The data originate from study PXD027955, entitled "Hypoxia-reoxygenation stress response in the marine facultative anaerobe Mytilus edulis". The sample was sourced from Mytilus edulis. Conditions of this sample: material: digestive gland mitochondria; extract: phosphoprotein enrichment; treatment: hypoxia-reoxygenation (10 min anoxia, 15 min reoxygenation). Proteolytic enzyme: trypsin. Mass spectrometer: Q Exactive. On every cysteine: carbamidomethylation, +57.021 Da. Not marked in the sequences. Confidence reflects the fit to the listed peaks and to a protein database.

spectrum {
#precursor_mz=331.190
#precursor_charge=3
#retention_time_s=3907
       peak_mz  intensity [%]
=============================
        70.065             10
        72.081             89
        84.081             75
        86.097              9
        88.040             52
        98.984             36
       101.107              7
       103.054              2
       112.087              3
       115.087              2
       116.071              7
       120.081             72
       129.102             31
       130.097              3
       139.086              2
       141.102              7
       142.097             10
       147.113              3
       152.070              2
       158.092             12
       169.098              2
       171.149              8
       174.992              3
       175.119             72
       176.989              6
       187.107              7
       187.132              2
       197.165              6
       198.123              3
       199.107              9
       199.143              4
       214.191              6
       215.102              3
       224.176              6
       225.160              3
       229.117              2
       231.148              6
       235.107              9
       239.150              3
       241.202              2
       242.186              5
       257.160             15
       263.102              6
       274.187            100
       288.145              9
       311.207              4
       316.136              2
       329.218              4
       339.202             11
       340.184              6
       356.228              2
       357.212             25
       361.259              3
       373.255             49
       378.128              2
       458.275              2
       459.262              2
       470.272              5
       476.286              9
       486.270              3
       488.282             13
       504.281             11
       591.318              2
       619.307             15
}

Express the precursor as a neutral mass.
Take the m/z, subtract 1.00728, multiply what remains by 3, and you get 990.548 Da.

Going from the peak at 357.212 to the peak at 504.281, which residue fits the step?
gap=147.069; residue=phenylalanine (F); residue mass=147.068

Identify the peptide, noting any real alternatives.
KLDFDVVR (prob. 99%)

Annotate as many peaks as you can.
{"274.187": "y2+", "72.081": "imm V", "84.081": "imm K-NH3", "120.081": "imm F", "175.119": "y1+", "88.040": "imm D", "373.255": "y3+", "357.212": "b3+", "257.160": "y2-NH3+", "619.307": "b5+", "488.282": "y4+", "158.092": "y1-NH3+", "504.281": "b4+", "339.202": "b3-H2O+", "476.286": "a4+", "86.097": "imm L/I", "235.107": "int. DF-CO", "171.149": "int. VV-CO", "187.107": "int. DV-CO", "101.107": "a1+", "340.184": "b3-NH3+", "214.191": "a2+", "224.176": "b2-H2O+", "263.102": "int. DF", "470.272": "y4-H2O+", "242.186": "b2+", "329.218": "a3+", "199.143": "int. VV", "112.087": "imm R-NH3", "225.160": "b2-NH3+", "215.102": "int. DV", "486.270": "b4-H2O+", "187.132": "y3++", "378.128": "int. DFD", "356.228": "y3-NH3+", "229.117": "int. LD"}

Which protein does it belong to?
proteasome endopeptidase complex (MEDL_21537, A0A8S3RG78), residues 255 to 262.

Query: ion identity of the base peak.
At m/z 274.187 the ion is y2+, which denotes the last 2 residues (VR), charge 1+.